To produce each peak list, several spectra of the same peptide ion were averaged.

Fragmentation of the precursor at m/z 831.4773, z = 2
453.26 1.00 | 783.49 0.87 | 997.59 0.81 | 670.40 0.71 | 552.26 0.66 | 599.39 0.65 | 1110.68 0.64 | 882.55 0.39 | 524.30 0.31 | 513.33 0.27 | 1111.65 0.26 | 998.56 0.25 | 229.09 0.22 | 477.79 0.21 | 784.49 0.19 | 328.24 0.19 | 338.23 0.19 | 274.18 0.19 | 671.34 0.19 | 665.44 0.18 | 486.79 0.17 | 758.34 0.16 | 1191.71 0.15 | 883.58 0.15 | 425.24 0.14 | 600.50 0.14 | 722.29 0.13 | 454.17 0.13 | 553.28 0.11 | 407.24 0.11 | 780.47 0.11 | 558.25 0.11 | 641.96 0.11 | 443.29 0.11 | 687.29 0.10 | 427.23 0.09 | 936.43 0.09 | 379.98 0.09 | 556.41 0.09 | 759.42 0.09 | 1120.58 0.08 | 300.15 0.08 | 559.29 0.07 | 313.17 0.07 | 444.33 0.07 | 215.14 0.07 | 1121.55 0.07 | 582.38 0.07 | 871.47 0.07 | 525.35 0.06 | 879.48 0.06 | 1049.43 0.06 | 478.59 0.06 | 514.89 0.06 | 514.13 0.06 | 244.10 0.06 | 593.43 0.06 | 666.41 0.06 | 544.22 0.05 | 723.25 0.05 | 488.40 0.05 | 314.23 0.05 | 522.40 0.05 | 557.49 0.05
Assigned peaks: 274.18 -> y2, 599.39 -> y5, 670.40 -> y6, 783.49 -> y7, 882.55 -> y8, 997.59 -> y9, 1110.68 -> y10, 338.23 -> b3, 453.26 -> b4, 552.26 -> b5, 665.44 -> b6, 780.47 -> b7, 879.48 -> b8, 582.38 -> y5-NH3, 1191.71 -> y11-H2O, 425.24 -> a4, 524.30 -> a5, 454.17 -> b4+i, 553.28 -> b5+i, 600.50 -> y5+i, 666.41 -> b6+i, 671.34 -> y6+i, 784.49 -> y7+i, 883.58 -> y8+i, 998.56 -> y9+i, 1111.65 -> y10+i
Peptide matches:
1. Q(pyro)ILDVLDVIAPVEVR (0.99)
PTMs: cyclisation to pyroglutamate on Q1
Molecular formula: C76H128N18O23
Calculated monoisotopic mass: 1660.9400 Da
Explained intensity: 70%
Taxon: Escherichia coli
Residues whose order the peaks leave open: Q1-L3, P11-E13, V14-R15

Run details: The material is from Escherichia coli. Ions fragmented via HCD. Fragment tolerance: 0.5 m/z.